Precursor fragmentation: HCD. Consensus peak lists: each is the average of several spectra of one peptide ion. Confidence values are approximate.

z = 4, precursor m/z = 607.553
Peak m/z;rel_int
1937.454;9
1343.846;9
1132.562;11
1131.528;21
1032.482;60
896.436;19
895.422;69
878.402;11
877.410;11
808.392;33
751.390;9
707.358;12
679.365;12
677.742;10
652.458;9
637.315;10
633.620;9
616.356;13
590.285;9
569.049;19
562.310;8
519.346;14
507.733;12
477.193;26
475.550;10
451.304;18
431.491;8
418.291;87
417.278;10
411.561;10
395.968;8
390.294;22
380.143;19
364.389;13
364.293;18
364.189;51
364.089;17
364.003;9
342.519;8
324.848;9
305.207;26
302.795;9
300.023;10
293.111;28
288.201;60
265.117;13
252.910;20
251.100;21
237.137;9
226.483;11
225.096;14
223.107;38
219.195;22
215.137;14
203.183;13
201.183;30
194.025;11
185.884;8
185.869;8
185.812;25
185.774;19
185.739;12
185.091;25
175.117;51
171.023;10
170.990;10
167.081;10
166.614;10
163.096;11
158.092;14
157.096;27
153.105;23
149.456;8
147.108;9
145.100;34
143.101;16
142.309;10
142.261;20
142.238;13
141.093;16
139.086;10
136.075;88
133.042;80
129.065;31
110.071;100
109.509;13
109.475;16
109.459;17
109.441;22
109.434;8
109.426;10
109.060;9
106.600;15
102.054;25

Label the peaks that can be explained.
y1 at 175.12, y2 at 288.20, y5 at 637.32, y6 at 751.39, y7 at 808.39, y8 at 895.42, y9 at 1032.48, y10 at 1131.53, b1 at 418.29, b3 at 707.36, y1-NH3 at 158.09, y4-H2O at 562.31, y8-H2O at 877.41, y8-NH3 at 878.40, y9-H2O²⁺ at 507.73, a1 at 390.29, a2 at 519.35, a3 at 679.37, internal SYE at 380.14, internal PSYE at 477.19, internal PSYEL at 590.29, Imm-E at 102.05, Imm-H at 110.07, Imm-C(cam) at 133.04, Imm-Y at 136.08, intact tag at 305.21, y8 iso1 at 896.44

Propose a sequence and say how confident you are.
* [iTRAQ8plex]-IEC[Carbamidomethyl]PSYELVHSGNGYEIR [0.99]

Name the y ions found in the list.
y1, y2, y5, y6, y7, y8, y9 and y10.